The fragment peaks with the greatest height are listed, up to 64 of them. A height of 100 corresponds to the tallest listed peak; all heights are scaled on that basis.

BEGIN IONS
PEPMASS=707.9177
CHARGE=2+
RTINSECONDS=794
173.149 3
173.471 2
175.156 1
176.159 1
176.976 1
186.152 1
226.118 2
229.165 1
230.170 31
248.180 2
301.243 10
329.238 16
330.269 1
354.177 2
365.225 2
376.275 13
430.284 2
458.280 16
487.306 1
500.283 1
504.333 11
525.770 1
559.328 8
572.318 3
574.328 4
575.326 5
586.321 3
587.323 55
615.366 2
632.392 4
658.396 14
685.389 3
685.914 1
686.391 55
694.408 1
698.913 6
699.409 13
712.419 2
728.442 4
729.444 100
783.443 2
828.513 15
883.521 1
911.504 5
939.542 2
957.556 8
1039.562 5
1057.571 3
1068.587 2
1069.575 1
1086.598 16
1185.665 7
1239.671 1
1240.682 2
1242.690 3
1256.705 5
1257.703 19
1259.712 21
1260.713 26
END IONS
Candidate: [TMT6plex]-VEEVPQQK[TMT6plex] (0.99)
Elemental formula: C57[13C]8H109N13[15N]2O19
Calculated mass: 1413.8233 Da
Precursor mass error: -1.7 ppm
Intensity explained: 76%
Backbone bonds with an ion: 7 of 7
Protein's organism: Chaetomium thermophilum
Order not fixed by the main ion series: none
Matched peaks: 376.275: y1 +K[TMT6plex], 504.333: y2 +Q, 632.392: y3 +Q, 729.444: y4 +P, 365.225: y4²⁺, 828.513: y5 +V, 957.556: y6 +E, 1086.598: y7 +E, 329.238: b1 +[TMT6plex]-V, 458.280: b2 +E, 587.323: b3 +E, 686.391: b4 +V, 783.443: b5 +P, 911.504: b6 +Q, 1039.562: b7 +Q, 487.306: y2-NH3, 615.366: y3-NH3, 712.419: y4-NH3, 939.542: y6-H2O, 1068.587: y7-H2O, 1069.575: y7-NH3, 301.243: a1, 430.284: a2, 559.328: a3, 658.396: a4, 698.913: precursor-H2O²⁺, 699.409: precursor-NH3²⁺, 226.118: internal PQ, 354.177: internal PQQ, 230.170: tag ion

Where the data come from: The sample was taken from Thermochaetoides thermophila. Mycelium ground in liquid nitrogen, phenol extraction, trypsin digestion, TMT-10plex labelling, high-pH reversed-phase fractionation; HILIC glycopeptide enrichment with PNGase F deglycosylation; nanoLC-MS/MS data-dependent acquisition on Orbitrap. Experimental condition: strain: CGMCC 3.17990; material: mycelium; medium: CCM medium; time: 3 days growth; temperature: 30, 50 and 55 °C mixed in one TMT set; fraction: 9. Cleaved with trypsin. Instrument: Q Exactive Plus, HCD.